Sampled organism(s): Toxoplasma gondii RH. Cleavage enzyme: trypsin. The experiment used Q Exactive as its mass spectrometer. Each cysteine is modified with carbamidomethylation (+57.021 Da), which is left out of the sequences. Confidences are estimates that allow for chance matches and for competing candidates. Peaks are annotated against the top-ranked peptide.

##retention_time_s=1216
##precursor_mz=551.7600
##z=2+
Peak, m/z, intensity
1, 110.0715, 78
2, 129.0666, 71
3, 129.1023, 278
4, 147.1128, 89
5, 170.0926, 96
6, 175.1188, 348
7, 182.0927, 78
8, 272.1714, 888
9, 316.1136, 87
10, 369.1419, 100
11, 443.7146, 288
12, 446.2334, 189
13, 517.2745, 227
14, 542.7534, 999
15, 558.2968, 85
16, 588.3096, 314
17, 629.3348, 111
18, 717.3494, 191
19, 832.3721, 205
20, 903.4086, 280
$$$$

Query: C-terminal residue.
Arginine, written R.

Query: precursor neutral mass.
1101.505 Da = 2 × (m/z − 1.00728).

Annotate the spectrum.
175.1188 is y1 +R; 446.2334 is y4 +AAE; 517.2745 is y5 +A; 588.3096 is y6 +A; 717.3494 is y7 +E; 832.3721 is y8 +D; 903.4086 is y9 +A; 182.0927 is b2-H2O; 369.1419 is b4-NH3; 542.7534 is p-H2O²⁺; 316.1136 is int ADE

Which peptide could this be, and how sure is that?
QAADEAAAAER
Confidence in the match: 99%
Other candidates: none found

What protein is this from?
Protein kinase (Incomplete catalytic triad) (TGVEG_236620, V4YRW0), residues 178 to 188 (not unique: other genes encoding it, 1).